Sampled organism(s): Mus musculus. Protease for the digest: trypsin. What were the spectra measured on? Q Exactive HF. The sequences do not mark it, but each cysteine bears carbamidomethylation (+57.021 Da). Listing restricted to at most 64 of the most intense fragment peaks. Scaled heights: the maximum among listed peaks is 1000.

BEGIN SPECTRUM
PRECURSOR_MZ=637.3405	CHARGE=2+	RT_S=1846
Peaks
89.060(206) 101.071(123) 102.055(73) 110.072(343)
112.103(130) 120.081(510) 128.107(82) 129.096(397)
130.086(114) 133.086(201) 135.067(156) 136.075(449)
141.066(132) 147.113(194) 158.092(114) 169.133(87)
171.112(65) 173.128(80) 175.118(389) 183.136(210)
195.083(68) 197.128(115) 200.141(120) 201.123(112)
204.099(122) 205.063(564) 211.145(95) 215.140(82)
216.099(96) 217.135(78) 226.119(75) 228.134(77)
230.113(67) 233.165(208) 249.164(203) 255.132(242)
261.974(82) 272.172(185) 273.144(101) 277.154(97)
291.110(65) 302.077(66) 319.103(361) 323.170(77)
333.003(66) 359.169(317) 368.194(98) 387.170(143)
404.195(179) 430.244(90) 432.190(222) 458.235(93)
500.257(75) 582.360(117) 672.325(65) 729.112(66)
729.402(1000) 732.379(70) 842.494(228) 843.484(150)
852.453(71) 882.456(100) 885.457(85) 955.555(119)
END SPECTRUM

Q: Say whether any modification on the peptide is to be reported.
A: Yes: oxidation on M1.

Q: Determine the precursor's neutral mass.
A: The expression (m/z − 1.00728) × 2 evaluates to 1272.666 Da.

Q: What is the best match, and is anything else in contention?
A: M[Oxidation]GNIIPFNVPR (confident, 99%)

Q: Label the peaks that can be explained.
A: F immonium = 120.081 | b2-CH4SO = 141.066 | y1-NH3 = 158.092 | y1 = 175.118 | b2 = 205.063 | y2 = 272.172 | a3 = 291.110 | b3-NH3 = 302.077 | b3 = 319.103 | int PFN = 359.169 | b4-CH4SO = 368.194 | a4 = 404.195 | b4 = 432.190 | int PFNV = 458.235 | y6 = 729.402 | y7 = 842.494

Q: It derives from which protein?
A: unspecific monooxygenase (Cyp2j9, Q9CRQ9), residues 399 to 409.

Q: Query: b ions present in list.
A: b2, b3 and b4.